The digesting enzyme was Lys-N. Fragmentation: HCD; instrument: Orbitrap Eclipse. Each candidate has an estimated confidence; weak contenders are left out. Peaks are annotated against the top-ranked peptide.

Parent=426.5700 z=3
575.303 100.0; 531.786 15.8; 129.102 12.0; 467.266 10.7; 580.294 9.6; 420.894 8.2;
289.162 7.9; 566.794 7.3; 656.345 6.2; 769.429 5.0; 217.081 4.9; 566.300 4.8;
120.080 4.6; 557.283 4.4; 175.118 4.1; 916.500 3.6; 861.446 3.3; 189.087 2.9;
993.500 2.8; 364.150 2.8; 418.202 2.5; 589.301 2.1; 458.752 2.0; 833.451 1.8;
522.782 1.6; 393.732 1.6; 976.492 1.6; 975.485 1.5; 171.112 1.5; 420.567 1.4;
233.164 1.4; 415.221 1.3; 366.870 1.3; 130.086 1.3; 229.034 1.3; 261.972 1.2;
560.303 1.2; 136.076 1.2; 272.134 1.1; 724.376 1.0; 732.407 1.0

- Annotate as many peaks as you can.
  120.080: F immonium, 175.118: y1+, 189.087: int SE-CO, 217.081: int SE, 272.134: y2-NH3+, 289.162: y2+, 364.150: int SEF, 393.732: y6++, 418.202: y3+, 420.567: precursor-H2O+++, 420.894: precursor-NH3+++, 458.752: y7-NH3++, 467.266: y7++, 522.782: y8-H2O++, 531.786: y8++, 557.283: y4-NH3+, 566.300: y9-H2O++, 566.794: y9-NH3++, 575.303: y9++, 656.345: y5-NH3+, 769.429: y6-NH3+, 916.500: y7-NH3+

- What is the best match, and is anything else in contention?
  1. KSEFLVRENR (confidence 99%)

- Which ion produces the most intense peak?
  m/z: 575.303 | Ion: y9++ | Description: the last 9 residues (SEFLVRENR), charge 2+

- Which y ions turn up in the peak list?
  y1, y2, y3, y6, y7, y8 and y9.

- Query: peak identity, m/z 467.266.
  The m/z 467.266 peak is y7++, meaning the last 7 residues (FLVRENR), charge 2+.